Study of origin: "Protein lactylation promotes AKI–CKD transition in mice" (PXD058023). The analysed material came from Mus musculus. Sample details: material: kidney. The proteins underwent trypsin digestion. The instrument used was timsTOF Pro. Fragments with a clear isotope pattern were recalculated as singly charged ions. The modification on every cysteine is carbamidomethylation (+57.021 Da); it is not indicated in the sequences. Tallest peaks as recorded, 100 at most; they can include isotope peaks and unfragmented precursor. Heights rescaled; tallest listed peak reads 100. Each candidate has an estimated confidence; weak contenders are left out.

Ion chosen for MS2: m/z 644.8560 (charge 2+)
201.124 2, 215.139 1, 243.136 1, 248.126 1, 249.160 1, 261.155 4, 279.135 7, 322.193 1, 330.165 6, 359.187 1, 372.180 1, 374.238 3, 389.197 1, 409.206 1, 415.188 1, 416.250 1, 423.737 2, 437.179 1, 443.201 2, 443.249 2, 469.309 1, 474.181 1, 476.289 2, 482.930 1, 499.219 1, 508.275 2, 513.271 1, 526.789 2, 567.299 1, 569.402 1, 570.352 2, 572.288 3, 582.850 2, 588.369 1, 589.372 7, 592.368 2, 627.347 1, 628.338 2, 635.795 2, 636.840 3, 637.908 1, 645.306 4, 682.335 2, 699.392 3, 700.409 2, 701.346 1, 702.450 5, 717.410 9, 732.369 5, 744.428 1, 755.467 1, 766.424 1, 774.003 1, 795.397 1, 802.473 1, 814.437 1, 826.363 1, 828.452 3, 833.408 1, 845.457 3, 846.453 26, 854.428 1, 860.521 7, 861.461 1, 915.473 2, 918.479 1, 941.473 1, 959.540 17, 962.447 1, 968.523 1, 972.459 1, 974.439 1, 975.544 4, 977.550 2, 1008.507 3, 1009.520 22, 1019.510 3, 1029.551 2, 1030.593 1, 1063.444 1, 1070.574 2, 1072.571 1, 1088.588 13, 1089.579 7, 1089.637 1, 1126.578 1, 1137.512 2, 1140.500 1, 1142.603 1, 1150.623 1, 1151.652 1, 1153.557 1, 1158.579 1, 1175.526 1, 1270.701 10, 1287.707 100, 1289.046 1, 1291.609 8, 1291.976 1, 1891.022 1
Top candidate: SLEIEEK(hib)INK
Match confidence: 90%
Molecular formula: C56H97N13O21 | Calculated monoisotopic mass: 1287.6922 Da | Matched intensity: 27% | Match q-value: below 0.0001 | Precursor neutral mass: 1287.697 Da | Order taken from the database: S1-L2
Ions assigned: b2 201.12, y2 261.16, b3 330.17, y3 374.24, y6²⁺ 423.74, b4 443.25, b5 572.29, y4 588.37, y5-H2O 699.39, y5 717.41, y6-H2O 828.45, y6 846.45, b7 915.47, y7 959.54, y8-H2O 1070.57, y8 1088.59, b9 1142.60